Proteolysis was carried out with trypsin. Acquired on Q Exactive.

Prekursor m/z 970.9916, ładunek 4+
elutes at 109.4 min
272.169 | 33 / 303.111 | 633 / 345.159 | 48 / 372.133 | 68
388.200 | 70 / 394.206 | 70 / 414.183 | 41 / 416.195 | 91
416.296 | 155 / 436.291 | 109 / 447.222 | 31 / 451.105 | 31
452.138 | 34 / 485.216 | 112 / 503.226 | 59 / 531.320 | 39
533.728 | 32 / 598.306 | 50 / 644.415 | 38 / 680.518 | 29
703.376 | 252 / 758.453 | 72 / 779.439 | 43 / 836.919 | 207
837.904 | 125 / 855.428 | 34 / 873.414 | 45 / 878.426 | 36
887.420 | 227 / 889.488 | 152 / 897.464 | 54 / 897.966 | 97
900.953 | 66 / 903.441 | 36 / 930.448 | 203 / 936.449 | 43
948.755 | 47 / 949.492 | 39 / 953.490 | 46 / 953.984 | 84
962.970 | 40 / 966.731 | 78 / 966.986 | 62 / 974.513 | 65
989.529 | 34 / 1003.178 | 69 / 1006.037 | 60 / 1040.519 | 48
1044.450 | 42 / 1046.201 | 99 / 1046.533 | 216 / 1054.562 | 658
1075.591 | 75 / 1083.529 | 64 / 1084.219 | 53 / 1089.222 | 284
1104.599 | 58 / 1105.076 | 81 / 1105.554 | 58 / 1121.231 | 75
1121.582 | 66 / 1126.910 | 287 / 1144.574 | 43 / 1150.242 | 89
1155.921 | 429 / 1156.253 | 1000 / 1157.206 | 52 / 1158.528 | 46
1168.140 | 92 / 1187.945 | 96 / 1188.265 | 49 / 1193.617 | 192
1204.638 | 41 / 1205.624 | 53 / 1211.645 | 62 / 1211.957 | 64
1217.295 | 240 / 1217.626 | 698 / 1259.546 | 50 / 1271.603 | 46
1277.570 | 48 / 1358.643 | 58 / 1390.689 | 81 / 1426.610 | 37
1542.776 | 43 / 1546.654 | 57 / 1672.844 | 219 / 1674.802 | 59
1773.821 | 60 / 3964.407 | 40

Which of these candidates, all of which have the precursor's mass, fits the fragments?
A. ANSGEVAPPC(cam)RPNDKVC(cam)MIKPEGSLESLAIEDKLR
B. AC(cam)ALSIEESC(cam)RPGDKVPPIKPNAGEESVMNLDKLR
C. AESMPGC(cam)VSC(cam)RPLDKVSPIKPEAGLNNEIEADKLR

The answer is B.

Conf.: confident, 99%
Annotated peaks:
| m/z | ion |
|---|---|
| 416.296 | y3 |
| 531.320 | y4 |
| 644.415 | y5 |
| 758.453 | y6 |
| 889.488 | y7 |
| 1075.591 | y9 |
| 1204.638 | y10 |
| 1390.689 | y12 |
| 1672.844 | y15 |
| 836.919 | y15^2+ |
| 900.953 | y16^2+ |
| 1006.037 | y18^2+ |
| 1054.562 | y19^2+ |
| 703.376 | y19^3+ |
| 1168.140 | y21^2+ |
| 1003.178 | y27^3+ |
| 1046.201 | y28^3+ |
| 1089.222 | y29^3+ |
| 1126.910 | y30^3+ |
| 1155.921 | y31^3+ |
| 1193.617 | y32^3+ |
| 1217.295 | y33^3+ |
| 303.111 | b3 |
| 416.195 | b4 |
| 503.226 | b5 |
| 1277.570 | b11 |
| 1546.654 | b14 |
| 1773.821 | b16 |
| 887.420 | b16^2+ |
| 1105.076 | b20^2+ |
| 485.216 | b5-H2O |
| 598.306 | b6-H2O |
| 1259.546 | b11-H2O |
| 878.426 | b16-H2O^2+ |
| 1144.574 | b21-H2O^2+ |
| 388.200 | a4 |
| 966.731 | precursor-NH3^4+ |
| 345.159 | C(cam)AL internal |
| 436.291 | PPIK internal |
| 966.986 | precursor-NH3^4+ M+1 |
| 1046.533 | y28^3+ M+1 |
| 1156.253 | y31^3+ M+1 |
| 1217.626 | y33^3+ M+1 |